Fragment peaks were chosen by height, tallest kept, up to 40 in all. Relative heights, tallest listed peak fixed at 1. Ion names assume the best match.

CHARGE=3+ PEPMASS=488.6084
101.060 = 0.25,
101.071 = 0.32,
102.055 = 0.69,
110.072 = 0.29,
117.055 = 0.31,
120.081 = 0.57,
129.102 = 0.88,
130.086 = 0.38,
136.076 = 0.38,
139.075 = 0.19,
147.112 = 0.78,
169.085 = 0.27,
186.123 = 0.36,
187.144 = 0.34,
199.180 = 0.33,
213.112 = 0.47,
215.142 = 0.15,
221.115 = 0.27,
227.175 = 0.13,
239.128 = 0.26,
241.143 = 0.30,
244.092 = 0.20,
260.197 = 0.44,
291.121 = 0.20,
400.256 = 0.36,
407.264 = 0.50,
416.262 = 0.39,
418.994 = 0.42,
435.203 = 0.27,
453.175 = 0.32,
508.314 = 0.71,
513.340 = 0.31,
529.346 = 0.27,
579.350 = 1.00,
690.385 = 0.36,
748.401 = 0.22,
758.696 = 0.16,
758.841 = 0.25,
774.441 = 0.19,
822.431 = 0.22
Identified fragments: 147.112 y_1 +K | 260.197 y_2 +I | 407.264 y_3 +F | 508.314 y_4 +T | 579.350 y_5 +A | 822.431 y_7 +DQ | 186.123 b_2 +GK | 400.256 b_4 +LT | 513.340 b_5 +L | 129.102 y_1-18 | 130.086 y_1-17 | 690.385 y_6-17 | 244.092 int(DQ) | 101.071 imm. Q | 102.055 imm. E | 120.081 imm. F
Top hit: GKLTLEDQATFIK (prob. 99%)
Theoretical neutral mass: 1462.8031 Da
Mass error: +0.2 ppm
From protein: Dystroglycan 1 (DAG1, Q14118)
Location: 781-793
Taxon: Homo sapiens
Measured neutral mass: 1462.803 Da

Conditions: Derived from Homo sapiens. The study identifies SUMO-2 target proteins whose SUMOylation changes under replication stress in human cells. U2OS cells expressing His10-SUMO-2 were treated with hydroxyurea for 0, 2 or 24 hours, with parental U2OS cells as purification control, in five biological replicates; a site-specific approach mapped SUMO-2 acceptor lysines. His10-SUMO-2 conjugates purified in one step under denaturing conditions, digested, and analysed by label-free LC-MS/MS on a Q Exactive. The sample: strain: U2OS; extract: His10-SUMO-2 conjugate purification (denaturing). Digest: trypsin. Fragmented by HCD.